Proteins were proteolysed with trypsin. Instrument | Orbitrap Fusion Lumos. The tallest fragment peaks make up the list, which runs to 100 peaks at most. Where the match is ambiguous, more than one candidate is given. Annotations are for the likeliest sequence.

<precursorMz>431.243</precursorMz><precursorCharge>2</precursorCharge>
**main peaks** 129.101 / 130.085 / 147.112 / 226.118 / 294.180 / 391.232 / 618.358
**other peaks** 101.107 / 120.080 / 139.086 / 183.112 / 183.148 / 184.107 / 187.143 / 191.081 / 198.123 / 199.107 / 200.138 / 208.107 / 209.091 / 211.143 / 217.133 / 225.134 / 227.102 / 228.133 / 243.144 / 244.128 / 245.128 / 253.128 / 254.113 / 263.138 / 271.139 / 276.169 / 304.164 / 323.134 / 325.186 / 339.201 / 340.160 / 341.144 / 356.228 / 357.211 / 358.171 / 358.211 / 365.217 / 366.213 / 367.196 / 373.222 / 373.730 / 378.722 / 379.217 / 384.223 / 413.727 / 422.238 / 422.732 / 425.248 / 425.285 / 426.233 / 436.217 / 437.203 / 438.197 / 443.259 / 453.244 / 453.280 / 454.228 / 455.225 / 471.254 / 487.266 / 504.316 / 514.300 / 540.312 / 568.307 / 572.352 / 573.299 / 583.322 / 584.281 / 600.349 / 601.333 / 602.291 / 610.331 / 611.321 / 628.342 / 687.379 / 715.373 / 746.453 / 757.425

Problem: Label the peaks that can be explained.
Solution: 101.107: immonium K; 120.080: immonium F; 129.101: y1-H2O; 130.085: y1-NH3; 147.112: y1; 183.148: internal IP-CO; 200.138: internal NI-CO; 211.143: internal IP; 217.133: internal PF-CO; 226.118: b2-H2O; 227.102: b2-NH3; 228.133: internal NI; 243.144: internal KN; 244.128: b2; 245.128: internal PF; 276.169: y2-H2O; 294.180: y2; 325.186: internal NIP; 340.160: b3-H2O; 341.144: b3-NH3; 356.228: internal KNI; 358.171: b3; 358.211: internal IPF; 365.217: y6-NH3++; 373.222: y3-H2O; 373.730: y6++; 391.232: y3; 422.238: p-H2O++; 422.732: p-NH3++; 443.259: a4; 453.244: b4-H2O; 453.280: internal KNIP; 454.228: b4-NH3; 471.254: b4; 504.316: y4; 540.312: a5; 568.307: b5; 601.333: y5-NH3; 618.358: y5; 687.379: a6; 715.373: b6; 746.453: y6

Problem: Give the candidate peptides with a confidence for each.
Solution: DKNIPFK - 0.99

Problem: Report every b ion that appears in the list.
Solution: b2, b3, b4, b5 and b6.

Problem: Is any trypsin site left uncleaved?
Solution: The number of missed sites is 1: after K2.